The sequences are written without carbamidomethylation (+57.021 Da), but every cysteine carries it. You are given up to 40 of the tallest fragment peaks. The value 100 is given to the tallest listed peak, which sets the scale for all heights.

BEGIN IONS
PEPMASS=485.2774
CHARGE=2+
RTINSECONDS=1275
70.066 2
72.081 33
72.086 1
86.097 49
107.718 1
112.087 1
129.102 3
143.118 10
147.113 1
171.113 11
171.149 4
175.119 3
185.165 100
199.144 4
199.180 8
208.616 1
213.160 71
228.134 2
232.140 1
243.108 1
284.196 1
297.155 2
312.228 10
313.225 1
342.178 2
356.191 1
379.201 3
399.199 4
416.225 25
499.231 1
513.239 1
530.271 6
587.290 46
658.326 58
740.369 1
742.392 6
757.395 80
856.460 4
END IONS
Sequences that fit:
* LVVAGNPSGR (very high, 99%)
Mods: none
Elemental formula: C41H72N14O13
Intensity explained: 95%
Backbone bonds with an ion: 8 of 9
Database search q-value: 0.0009
Order taken from the database: P7-S8
What each peak is: {"175.119": "y1", "232.140": "y2", "416.225": "y4", "530.271": "y5", "587.290": "y6", "658.326": "y7", "757.395": "y8", "379.201": "y8++", "856.460": "y9", "213.160": "b2", "312.228": "b3", "399.199": "y4-NH3", "513.239": "y5-NH3", "740.369": "y8-NH3", "185.165": "a2", "143.118": "internal VA-CO", "171.113": "internal VA", "171.149": "internal VV-CO", "199.144": "internal VV", "228.134": "internal VAG", "243.108": "internal AGN", "342.178": "internal VAGN", "70.066": "imm P", "72.081": "imm V", "86.097": "imm L/I", "112.087": "imm R-NH3"}

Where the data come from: The proteins underwent trypsin digestion. Measurements were performed with Q Exactive HF as the instrument.